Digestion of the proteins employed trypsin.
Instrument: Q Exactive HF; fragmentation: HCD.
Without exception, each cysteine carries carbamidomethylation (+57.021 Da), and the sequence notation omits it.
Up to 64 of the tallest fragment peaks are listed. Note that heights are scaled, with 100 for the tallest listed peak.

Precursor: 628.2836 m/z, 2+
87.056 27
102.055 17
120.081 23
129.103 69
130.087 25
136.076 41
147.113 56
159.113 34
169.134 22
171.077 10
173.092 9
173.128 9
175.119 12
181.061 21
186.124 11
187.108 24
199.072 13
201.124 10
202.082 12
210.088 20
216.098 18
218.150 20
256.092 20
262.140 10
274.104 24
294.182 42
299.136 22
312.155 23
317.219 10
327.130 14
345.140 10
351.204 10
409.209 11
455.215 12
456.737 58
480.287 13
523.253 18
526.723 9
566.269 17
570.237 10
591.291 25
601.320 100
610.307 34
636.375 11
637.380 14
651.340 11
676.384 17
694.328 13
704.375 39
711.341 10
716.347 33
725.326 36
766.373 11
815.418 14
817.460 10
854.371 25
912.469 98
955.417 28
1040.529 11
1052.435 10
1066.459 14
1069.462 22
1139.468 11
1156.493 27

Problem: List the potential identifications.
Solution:
1. VSNTEW[Oxidation]NDFK [high]

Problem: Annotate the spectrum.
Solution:
ion	m/z
immonium N	87.056
immonium E	102.055
immonium F	120.081
y1-H2O	129.103
y1-NH3	130.087
y1	147.113
a2	159.113
b2	187.108
y2	294.182
internal-NTE-H2O	327.130
internal-NTE	345.140
y3	409.209
y4	523.253
y8-NH3++	526.723
y9-NH3++	570.237
y5	725.326
y6	854.371
y7	955.417
y8-NH3	1052.435
y8	1069.462
y9-NH3	1139.468
y9	1156.493

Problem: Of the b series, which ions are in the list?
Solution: b2.